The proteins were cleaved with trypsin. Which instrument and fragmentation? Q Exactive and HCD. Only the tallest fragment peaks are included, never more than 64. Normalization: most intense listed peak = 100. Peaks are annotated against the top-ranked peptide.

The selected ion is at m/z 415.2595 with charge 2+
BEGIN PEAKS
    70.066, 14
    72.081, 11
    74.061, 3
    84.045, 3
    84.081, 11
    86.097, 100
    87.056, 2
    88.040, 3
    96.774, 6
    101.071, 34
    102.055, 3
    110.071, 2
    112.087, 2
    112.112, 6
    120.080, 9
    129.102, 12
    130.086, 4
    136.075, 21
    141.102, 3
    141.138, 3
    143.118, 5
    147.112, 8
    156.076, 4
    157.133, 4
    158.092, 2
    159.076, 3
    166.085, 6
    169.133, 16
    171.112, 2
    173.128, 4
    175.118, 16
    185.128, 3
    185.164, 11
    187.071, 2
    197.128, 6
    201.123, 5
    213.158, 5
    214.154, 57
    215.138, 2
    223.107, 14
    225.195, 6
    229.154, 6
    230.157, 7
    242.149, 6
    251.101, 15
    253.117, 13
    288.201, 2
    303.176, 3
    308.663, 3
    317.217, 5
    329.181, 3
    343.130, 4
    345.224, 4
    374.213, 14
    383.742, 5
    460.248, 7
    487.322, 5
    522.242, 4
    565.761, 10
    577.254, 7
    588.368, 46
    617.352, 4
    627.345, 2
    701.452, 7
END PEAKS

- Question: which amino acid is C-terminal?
  Lysine (K)

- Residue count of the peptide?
  8 amino acid residues.

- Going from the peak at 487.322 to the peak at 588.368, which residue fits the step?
  Observed difference: 101.046. Matching residue: threonine (T). Residue mass: 101.048.

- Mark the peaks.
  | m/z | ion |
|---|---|
| 147.112 | y1 |
| 317.217 | y3 |
| 487.322 | y5 |
| 588.368 | y6 |
| 701.452 | y7 |
| 242.149 | b2 |
| 129.102 | y1-H2O |
| 130.086 | y1-NH3 |
| 101.071 | a1 |
| 214.154 | a2 |
| 143.118 | GL-CO internal |
| 159.076 | TG internal |
| 171.112 | GL internal |
| 197.128 | IT-H2O internal |
| 215.138 | IT internal |
| 329.181 | TGLG internal |
| 74.061 | T immonium |
| 84.081 | K-NH3 immonium |
| 86.097 | L/I immonium |

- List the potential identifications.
  [Carbamidomethyl]-AITGLGLK
Assignment confidence: strong

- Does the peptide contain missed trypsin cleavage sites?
  Missed sites: 0.